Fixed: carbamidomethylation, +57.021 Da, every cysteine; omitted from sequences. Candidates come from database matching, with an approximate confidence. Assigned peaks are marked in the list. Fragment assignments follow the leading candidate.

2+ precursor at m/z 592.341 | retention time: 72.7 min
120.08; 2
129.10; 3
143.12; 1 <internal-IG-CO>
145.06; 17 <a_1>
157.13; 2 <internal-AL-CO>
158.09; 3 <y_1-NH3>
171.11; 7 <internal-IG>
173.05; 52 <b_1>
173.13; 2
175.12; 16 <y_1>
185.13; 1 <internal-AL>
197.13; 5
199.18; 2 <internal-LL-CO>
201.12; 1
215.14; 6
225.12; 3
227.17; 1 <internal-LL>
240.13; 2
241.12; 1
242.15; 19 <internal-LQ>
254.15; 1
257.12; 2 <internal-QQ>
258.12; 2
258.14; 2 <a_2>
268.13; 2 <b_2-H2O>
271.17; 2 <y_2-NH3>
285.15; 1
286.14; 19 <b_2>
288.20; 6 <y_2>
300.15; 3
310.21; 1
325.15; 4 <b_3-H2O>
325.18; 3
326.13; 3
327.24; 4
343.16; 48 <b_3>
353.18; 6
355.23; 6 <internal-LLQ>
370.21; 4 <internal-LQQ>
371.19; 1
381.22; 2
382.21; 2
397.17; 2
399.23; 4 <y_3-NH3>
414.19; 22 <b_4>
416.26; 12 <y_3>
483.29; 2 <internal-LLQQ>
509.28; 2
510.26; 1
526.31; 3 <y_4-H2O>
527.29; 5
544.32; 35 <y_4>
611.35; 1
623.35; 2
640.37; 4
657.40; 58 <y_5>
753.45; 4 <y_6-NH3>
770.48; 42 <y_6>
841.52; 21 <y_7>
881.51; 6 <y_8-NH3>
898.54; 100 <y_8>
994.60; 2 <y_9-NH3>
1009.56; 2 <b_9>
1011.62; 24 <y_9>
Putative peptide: (carb)-EIGALLQQLR
Assignment confidence: 99%
Chemical formula: C51H90N16O16; Share of listed intensity explained: 89%; Backbone bonds with an ion: 9 of 9; Protein: CCA tRNA nucleotidyltransferase 1, mitochondrial (TRNT1, Q96Q11); Precursor neutral mass: 1182.667 Da; Residues the ladder does not order: none

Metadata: Species: Homo sapiens. Sample conditions: clinical group: histologically normal; time: fetal; material: testis; extract: basic reversed-phase peptide fractionation; method: basic reversed-phase fractionation, LTQ Orbitrap Elite; fraction: 19. Digestion of the proteins employed trypsin. For these spectra the fragmentation method was HCD.